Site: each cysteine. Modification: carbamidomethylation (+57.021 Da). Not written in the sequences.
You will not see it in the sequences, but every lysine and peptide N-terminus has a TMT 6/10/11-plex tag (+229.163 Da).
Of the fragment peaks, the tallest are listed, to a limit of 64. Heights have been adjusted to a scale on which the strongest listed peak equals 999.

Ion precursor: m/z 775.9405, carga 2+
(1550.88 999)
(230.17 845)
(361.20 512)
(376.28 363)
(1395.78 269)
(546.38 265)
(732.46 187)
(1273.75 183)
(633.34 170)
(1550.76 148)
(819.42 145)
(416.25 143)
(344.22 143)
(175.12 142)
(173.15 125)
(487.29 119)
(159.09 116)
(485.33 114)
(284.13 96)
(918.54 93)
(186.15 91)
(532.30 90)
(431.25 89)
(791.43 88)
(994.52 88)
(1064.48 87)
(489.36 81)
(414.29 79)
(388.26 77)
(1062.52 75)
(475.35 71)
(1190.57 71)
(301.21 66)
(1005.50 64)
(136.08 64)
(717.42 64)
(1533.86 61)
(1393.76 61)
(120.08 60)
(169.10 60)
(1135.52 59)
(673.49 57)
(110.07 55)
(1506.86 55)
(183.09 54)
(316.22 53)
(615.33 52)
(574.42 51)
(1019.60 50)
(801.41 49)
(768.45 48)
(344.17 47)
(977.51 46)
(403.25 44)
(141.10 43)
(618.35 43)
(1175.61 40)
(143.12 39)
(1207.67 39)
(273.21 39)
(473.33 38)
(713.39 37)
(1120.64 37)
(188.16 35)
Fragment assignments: {"376.28": "y1 +K", "489.36": "y2 +L", "546.38": "y3 +G", "732.46": "y4 +W", "918.54": "y5 +W", "1019.60": "y6 +T", "1120.64": "y7 +T", "1207.67": "y8 +S", "344.22": "b1 +N", "431.25": "b2 +S", "532.30": "b3 +T", "633.34": "b4 +T", "819.42": "b5 +W", "1005.50": "b6 +W", "1062.52": "b7 +G", "1175.61": "b8 +L", "615.33": "b4-H2O", "801.41": "b5-H2O", "316.22": "a1", "403.25": "a2", "791.43": "a5", "977.51": "a6", "1550.88": "precursor", "159.09": "imm. W", "230.17": "whole tag"}
ID: NSTTWWGLK (prob. 99%)
Formula: C67[13C]8H113N15[15N]2O18 | Monoisotopic mass: 1549.8659 Da | Mass error: +0.4 ppm | Intensity explained: 54% | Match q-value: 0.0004 | Protein match: ABC-type transporter, periplasmic component (H16_A0935, Q0KD40) | Residues: 297-305 | Species: Cupriavidus necator

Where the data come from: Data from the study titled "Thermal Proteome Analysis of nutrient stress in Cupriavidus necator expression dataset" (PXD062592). The material is from Cupriavidus necator H16. Digestion: trypsin. Measurements were performed with Q Exactive as the instrument. Peaks come from MaxQuant's processed lists, in which most multiply charged fragments are given as 1+.